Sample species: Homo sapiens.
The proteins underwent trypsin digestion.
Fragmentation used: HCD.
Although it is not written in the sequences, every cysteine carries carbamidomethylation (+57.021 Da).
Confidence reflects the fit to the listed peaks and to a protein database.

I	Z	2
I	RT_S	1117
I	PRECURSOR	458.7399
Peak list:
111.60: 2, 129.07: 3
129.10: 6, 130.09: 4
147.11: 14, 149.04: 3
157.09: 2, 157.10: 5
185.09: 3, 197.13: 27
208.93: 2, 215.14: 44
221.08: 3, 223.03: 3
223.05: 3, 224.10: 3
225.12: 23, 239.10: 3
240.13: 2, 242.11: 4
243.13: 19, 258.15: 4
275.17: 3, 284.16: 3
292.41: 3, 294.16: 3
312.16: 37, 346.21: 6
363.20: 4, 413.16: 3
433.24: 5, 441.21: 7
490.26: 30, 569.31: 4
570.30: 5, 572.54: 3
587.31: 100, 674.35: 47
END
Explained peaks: {"129.10": "y1-H2O", "130.09": "y1-NH3", "147.11": "y1", "157.10": "SP-CO internal", "185.09": "SP internal", "215.14": "a2", "224.10": "SPG-H2O internal", "225.12": "b2-H2O", "242.11": "SPG internal", "243.13": "b2", "258.15": "y2-NH3", "275.17": "y2", "294.16": "y6++", "312.16": "b3-H2O", "346.21": "y3", "433.24": "y4", "441.21": "PGSAQ internal", "490.26": "y5", "569.31": "y6-H2O", "587.31": "y6", "674.35": "y7"}
Best candidate: ELSPGSAQK (prob. 99%)
PTMs: none
Formula: C38H65N11O15
Precursor mass error: -1.0 ppm
Backbone bonds with an ion: 7 of 8
Source protein: Rho GTPase-activating protein 44 (ARHGAP44, Q17R89)
Position in protein: 594-602
Taxon: Homo sapiens
Measured neutral mass: 915.465 Da